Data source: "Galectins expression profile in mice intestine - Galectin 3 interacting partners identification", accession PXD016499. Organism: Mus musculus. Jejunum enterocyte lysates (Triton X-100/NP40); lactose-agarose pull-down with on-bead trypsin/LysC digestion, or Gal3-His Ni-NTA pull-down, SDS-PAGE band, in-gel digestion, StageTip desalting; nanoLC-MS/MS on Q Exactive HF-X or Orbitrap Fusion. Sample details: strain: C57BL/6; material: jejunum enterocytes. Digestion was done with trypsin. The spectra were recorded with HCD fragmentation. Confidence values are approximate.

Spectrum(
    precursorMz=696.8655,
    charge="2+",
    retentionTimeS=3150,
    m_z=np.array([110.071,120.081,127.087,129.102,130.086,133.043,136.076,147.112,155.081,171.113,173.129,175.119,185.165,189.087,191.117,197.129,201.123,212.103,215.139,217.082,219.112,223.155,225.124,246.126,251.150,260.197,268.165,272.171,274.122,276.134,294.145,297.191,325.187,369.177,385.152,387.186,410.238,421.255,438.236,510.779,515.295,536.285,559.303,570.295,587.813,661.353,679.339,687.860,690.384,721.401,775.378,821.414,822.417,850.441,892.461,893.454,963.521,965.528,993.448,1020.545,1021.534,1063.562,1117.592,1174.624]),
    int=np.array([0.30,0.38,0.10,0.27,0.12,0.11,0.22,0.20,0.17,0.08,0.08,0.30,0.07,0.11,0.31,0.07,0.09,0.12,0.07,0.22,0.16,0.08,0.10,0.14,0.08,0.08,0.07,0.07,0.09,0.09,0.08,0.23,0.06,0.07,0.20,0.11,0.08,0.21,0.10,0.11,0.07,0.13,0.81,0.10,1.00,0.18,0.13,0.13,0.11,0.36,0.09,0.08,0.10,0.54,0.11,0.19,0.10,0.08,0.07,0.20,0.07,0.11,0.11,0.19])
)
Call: AFGPGIEGKDVFR
Probability: 99%
Calculated mass: 1391.7197 Da; Species: Mus musculus; Precursor neutral mass: 1391.716 Da; Order taken from the database: G8-K9, V11-F12
Marked peaks:
120.081,F immonium
127.087,internal-GP-CO
155.081,internal-GP
171.113,internal-GI
175.119,y(1)
191.117,a(2)
212.103,internal-GPG
219.112,b(2)
268.165,internal-PGI
276.134,b(3)
325.187,internal-GPGI
421.255,y(3)
510.779,y(9) 2+
536.285,y(4)
559.303,y(10) 2+
587.813,y(11) 2+
661.353,y(12) 2+
687.860,parent-H2O 2+
721.401,y(6)
850.441,y(7)
963.521,y(8)
1020.545,y(9)
1117.592,y(10)
1174.624,y(11)